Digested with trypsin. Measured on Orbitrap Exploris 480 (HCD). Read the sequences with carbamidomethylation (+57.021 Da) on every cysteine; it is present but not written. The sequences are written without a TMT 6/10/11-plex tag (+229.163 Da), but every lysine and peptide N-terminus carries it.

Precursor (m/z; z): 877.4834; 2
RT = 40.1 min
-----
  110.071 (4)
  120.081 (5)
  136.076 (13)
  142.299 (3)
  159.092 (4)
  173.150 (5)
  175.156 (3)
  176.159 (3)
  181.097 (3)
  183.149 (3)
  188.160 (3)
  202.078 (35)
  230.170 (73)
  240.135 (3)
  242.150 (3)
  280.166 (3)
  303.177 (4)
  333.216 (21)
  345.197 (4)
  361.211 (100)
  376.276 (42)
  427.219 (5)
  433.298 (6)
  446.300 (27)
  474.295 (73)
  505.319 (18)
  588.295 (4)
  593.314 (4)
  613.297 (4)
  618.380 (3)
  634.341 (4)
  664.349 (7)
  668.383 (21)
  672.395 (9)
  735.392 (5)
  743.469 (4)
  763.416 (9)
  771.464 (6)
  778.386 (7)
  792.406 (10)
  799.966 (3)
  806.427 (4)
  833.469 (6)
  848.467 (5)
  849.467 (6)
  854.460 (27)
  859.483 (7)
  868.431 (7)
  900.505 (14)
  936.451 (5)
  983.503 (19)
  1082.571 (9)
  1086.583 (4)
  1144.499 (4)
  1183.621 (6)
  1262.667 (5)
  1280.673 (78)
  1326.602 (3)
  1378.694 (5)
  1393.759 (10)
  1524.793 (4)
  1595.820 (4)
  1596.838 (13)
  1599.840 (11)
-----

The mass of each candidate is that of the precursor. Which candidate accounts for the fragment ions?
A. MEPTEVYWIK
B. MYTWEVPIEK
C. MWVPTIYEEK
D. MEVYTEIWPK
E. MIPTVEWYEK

E
For the b and y ions, the match counts are 4 for A, 5 for B, 5 for C, 4 for D and 16 for E.

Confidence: 0.99
What each peak is: imm Y (136.076); imm W (159.092); whole tag (230.170); a1+ (333.216); b1+ (361.211); y1+ (376.276); internal PTVE (427.219); a2+ (446.300); b2+ (474.295); y2+ (505.319); internal PTVEW (613.297); y3+ (668.383); b4+ (672.395); a5+ (743.469); b5+ (771.464); y4+ (854.460); b6+ (900.505); y5+ (983.503); y6+ (1082.571); b7+ (1086.583); y7+ (1183.621); y8-H2O+ (1262.667); y8+ (1280.673); b9+ (1378.694); y9+ (1393.759)